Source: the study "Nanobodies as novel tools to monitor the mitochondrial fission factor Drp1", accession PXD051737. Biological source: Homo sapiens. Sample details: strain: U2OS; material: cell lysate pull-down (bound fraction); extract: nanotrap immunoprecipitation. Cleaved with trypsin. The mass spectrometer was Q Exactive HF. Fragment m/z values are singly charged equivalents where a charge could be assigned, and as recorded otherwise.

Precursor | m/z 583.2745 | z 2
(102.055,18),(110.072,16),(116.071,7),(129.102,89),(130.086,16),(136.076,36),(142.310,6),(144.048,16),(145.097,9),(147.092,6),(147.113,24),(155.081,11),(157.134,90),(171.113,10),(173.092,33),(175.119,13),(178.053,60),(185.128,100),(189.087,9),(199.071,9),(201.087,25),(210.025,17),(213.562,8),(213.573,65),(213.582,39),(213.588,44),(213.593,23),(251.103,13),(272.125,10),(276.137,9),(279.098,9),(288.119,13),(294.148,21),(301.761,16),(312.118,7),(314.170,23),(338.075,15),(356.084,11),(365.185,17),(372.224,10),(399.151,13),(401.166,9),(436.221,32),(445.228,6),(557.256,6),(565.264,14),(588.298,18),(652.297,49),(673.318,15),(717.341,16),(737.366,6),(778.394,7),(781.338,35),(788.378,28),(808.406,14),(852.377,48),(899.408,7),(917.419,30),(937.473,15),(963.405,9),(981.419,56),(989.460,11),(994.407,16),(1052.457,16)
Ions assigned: 102.055 imm E, 129.102 y1-H2O, 130.086 y1-NH3, 147.113 y1, 157.134 a2, 185.128 b2, 272.125 internal-AEA, 276.137 y2-H2O, 288.119 internal-AES, 294.148 y2, 314.170 b3, 365.185 y3, 372.224 y4-CH4SO, 401.166 internal-AEAE, 436.221 y4, 565.264 y5, 588.298 y6-CH4SO, 652.297 y6, 717.341 y7-CH4SO, 781.338 y7, 788.378 y8-CH4SO, 852.377 y8, 917.419 y9-CH4SO, 963.405 y9-H2O, 981.419 y9, 1052.457 y10
Best match: LAEAESEAAM(+15.99)K
Confidence in the match: very strong
Molecular formula: C47H80N12O20S
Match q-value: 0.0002
Protein match: Iron-sulfur cluster co-chaperone protein HscB (HSCB, Q8IWL3)
Position in protein: 172-182
Stretches of unproven order: none